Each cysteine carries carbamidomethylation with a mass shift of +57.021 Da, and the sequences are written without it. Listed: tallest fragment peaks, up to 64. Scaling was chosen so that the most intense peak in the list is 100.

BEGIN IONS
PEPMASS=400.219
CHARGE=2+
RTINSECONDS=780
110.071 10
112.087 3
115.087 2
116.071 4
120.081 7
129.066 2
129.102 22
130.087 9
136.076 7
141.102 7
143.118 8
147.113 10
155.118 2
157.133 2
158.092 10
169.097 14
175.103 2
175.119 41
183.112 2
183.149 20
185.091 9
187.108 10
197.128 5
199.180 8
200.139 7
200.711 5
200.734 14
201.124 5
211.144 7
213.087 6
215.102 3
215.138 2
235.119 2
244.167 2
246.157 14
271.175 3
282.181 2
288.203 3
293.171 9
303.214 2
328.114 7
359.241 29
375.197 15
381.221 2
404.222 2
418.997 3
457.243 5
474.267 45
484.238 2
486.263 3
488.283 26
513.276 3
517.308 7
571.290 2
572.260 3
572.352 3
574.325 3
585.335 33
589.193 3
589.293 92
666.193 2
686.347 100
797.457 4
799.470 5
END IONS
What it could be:
1) LPDDAIR, 99%
Elemental formula: C34H58N10O12
Calculated monoisotopic mass: 798.4236 Da
Matched intensity: 54%
Bonds covered: 6 of 6
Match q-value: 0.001
Species: Apis mellifera
Measured neutral mass: 798.423 Da
Order taken from the database: none
Fragment annotation: 112.087 imm(R-NH3), 158.092 y1-NH3+, 175.119 y1+, 183.149 a2+, 185.091 internal PD-CO, 211.144 b2+, 213.087 internal PD, 271.175 y2-NH3+, 288.203 y2+, 328.114 internal PDD, 359.241 y3+, 457.243 y4-NH3+, 474.267 y4+, 589.293 y5+, 686.347 y6+

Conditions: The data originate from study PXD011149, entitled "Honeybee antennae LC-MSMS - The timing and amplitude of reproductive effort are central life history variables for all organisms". organism=Apis mellifera. Enzyme used for proteolysis: trypsin. Note that the instrument was Q Exactive.